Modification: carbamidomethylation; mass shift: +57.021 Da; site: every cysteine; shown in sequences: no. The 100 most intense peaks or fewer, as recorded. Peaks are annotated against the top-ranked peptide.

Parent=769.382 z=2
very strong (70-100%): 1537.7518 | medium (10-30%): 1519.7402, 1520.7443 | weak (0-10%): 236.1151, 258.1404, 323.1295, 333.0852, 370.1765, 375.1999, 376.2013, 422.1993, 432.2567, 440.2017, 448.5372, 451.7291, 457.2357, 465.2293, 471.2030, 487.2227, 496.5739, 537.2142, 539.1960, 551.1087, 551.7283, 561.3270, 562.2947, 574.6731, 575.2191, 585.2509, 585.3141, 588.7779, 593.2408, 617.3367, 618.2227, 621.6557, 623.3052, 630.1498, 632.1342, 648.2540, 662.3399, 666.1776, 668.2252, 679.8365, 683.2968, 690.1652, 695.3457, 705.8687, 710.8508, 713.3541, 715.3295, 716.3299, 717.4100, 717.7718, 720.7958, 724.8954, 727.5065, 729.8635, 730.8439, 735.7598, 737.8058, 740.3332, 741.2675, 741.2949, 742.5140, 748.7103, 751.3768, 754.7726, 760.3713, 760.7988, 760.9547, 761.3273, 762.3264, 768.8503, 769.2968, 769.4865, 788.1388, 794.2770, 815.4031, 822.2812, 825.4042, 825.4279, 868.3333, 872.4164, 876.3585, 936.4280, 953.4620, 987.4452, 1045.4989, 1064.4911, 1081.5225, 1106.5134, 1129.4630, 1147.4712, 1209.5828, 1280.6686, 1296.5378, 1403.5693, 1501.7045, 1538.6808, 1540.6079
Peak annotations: 432.2567 -> y4 | 662.3399 -> y6 +TE | 825.4042 -> y7 +Y | 953.4620 -> y8 +Q | 1081.5225 -> y9 +Q | 1209.5828 -> y10 +Q | 258.1404 -> b2 +EK | 457.2357 -> b4 +AQ | 713.3541 -> b6 +QQ | 1106.5134 -> b9 +YTE | 936.4280 -> y8-NH3 | 1064.4911 -> y9-NH3 | 695.3457 -> b6-H2O | 760.3713 -> parent-H2O 2+ | 1537.7518 -> parent
Peptide candidates:
1) EKAQQQYTEAVSR (probable)
Formula: C64H104N20O24
Intensity explained: 59%
Measured neutral mass: 1536.749 Da
Order taken from the database: E1-K2, T8-E9, A10-R13

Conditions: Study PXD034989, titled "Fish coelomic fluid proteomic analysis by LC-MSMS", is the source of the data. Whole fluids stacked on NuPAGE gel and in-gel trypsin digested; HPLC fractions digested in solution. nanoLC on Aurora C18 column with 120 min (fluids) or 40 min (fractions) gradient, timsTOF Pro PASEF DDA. Peptides were generated by digestion with trypsin. Run on timsTOF Pro.